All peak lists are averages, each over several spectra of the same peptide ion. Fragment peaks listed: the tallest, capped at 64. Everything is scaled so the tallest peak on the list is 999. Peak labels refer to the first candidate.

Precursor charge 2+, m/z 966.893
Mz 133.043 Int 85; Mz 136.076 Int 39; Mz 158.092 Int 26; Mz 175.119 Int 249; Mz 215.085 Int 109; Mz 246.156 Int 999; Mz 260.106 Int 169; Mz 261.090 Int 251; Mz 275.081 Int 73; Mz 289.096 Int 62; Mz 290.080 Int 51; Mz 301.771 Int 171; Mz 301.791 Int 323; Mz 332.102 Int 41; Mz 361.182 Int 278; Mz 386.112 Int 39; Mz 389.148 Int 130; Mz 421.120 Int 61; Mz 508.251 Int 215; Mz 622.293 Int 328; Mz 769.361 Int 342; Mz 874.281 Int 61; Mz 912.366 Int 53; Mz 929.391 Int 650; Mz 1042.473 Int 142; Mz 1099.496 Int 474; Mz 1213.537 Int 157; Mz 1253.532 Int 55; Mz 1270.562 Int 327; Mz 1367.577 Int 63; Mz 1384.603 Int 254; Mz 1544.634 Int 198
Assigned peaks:
ion	m/z
Imm-C(cam)	133.043
y1-NH3	158.092
y1	175.119
y2	246.156
b3	260.106
internal ME	261.090
internal C[Carbamidomethyl]N	275.081
internal EC[Carbamidomethyl]	290.080
internal C[Carbamidomethyl]NG	332.102
y3	361.182
b4	389.148
internal MEC[Carbamidomethyl]	421.120
y4	508.251
y5	622.293
y6	769.361
b9-NH3	874.281
y7-NH3	912.366
y7	929.391
y8	1042.473
y9	1099.496
y10	1213.537
y11-NH3	1253.532
y11	1270.562
y12-NH3	1367.577
y12	1384.603
y13	1544.634
Candidates, best first:
#1 GAMEC[Carbamidomethyl]NGNGLC[Carbamidomethyl]FNFDAR - 99%
Elemental formula: C78H117N25O27S3
Cleavages seen: 14 of 16
From protein: D-2-hydroxyglutarate dehydrogenase (ydiJ, P77748)
Position in protein: 574-590
Protein's organism: Escherichia coli
Residues whose order the peaks leave open: G1-M3

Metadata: Biological source: Escherichia coli. MS2 fragmentation method: HCD.